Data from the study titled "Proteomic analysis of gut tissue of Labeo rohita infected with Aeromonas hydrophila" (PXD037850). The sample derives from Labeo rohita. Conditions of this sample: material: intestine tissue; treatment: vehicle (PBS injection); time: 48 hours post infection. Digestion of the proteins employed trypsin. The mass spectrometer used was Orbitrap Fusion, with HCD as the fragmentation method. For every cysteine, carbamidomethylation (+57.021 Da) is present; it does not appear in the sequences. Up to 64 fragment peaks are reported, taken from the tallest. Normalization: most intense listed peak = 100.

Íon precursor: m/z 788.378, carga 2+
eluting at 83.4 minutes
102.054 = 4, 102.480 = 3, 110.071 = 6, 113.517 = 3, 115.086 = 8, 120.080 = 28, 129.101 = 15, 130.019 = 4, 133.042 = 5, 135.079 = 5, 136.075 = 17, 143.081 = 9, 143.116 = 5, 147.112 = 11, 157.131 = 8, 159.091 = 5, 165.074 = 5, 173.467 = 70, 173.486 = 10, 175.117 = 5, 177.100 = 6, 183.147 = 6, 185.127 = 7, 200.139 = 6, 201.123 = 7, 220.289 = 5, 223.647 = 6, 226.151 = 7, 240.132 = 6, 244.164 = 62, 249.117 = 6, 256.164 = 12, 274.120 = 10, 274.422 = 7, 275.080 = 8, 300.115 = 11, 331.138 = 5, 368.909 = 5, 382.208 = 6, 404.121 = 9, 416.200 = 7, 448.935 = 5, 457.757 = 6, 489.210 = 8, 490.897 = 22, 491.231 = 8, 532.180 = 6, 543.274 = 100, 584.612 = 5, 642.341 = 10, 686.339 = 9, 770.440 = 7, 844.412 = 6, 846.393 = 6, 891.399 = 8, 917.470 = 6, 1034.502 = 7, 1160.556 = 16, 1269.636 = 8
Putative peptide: [Carbamyl]-VLCGGEQFVPSDPK
Est. probability: 85%
Other candidates: none of these, 15%
PTMs: carbamylation on the N-terminus
Chemical formula: C68H106N18O23S
Calculated monoisotopic mass: 1574.7399 Da
Cleavages seen: 8 of 13
Neutral mass: 1574.741 Da
Ions assigned: imm E (102.054) | a1 (115.086) | imm F (120.080) | y1-H2O (129.101) | imm C(cam) (133.042) | b1 (143.081) | y1 (147.112) | y2 (244.164) | b2 (256.164) | int(CGG) (275.080) | int(PSD) (300.115) | int(CGGE) (404.121) | y5 (543.274) | y6 (642.341) | y8 (917.470) | y11 (1160.556)